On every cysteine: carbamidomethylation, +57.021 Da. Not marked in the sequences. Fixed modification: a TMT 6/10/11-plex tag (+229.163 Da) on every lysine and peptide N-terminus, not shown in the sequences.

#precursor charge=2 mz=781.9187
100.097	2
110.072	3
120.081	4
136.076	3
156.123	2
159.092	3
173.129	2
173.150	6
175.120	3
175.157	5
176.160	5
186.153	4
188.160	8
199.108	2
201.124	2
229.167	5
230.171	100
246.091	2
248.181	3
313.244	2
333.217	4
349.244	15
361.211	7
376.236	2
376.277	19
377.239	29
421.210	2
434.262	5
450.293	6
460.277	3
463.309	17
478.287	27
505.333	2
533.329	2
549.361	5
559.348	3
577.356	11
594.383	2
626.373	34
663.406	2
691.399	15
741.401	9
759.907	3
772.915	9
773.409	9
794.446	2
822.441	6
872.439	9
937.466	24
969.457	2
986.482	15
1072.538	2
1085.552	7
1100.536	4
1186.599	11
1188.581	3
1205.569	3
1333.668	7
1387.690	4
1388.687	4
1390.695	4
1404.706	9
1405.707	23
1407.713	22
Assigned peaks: 376.277 [y1 +K], 463.309 [y2 +S], 626.373 [y3 +Y], 741.401 [y4 +D], 872.439 [y5 +M], 986.482 [y6 +N], 1085.552 [y7 +V], 1186.599 [y8 +T], 377.239 [b1 +F], 478.287 [b2 +T], 577.356 [b3 +V], 691.399 [b4 +N], 822.441 [b5 +M], 937.466 [b6 +D], 1100.536 [b7 +Y], 969.457 [y6-NH3], 460.277 [b2-H2O], 559.348 [b3-H2O], 349.244 [a1], 450.293 [a2], 549.361 [a3], 663.406 [a4], 794.446 [a5], 1072.538 [a7], 772.915 [parent-H2O++], 773.409 [parent-NH3++], 173.129 [internal TV-CO], 201.124 [internal TV], 246.091 [internal NM], 120.081 [immonium F], 136.076 [immonium Y], 230.171 [whole tag]
Match: FTVNMDYSK
Estimated confidence: almost certain, 99%
Modifications: only the fixed ones | Molecular formula: C65[13C]8H113N13[15N]2O20S | Intensity explained: 72% | Cleavages seen: 8 of 8 | From protein: Cytochrome c oxidase subunit NDUFA4 (NDUFA4, A0A669BIK9) | Protein positions: 66-74 | Measured neutral mass: 1561.823 Da

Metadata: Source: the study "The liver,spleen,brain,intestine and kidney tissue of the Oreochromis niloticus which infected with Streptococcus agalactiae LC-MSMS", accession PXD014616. The sample under study is from Oreochromis niloticus niloticus. Digestion of the proteins employed trypsin. How were the spectra acquired? On Q Exactive, using HCD.